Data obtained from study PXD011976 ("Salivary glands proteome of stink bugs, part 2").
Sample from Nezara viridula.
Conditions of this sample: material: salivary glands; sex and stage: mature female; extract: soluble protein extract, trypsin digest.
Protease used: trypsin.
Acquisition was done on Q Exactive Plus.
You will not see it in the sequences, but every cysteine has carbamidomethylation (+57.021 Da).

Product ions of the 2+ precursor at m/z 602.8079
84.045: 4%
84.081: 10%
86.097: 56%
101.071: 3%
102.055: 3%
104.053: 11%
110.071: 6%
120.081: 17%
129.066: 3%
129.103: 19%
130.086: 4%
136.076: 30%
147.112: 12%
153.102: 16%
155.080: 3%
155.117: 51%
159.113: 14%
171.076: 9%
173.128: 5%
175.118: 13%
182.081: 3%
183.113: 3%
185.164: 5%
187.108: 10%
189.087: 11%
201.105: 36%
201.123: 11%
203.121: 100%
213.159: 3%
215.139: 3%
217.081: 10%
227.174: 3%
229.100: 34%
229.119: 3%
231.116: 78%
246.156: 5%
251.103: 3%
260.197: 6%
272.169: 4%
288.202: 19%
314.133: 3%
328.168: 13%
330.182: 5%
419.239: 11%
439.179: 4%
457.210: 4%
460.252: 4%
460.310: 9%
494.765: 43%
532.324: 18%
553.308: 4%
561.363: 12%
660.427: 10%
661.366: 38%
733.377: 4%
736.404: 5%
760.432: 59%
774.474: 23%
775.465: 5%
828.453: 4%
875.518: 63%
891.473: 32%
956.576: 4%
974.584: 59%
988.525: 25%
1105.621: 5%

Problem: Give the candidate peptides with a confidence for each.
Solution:
* TDPMVEIFPR	99%

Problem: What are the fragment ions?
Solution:
84.045  imm(E-H2O)
86.097  imm(L/I)
102.055  imm(E)
104.053  imm(M)
120.081  imm(F)
175.118  y1
189.087  a2
217.081  b2
272.169  y2
314.133  b3
328.168  int(PMV)
419.239  y3
457.210  int(PMVE)
494.765  y8²⁺
532.324  y4
661.366  y5
760.432  y6
891.473  y7
988.525  y8

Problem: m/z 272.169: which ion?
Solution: What appears at m/z 272.169 is y2, namely the last 2 residues (PR), charge 1+.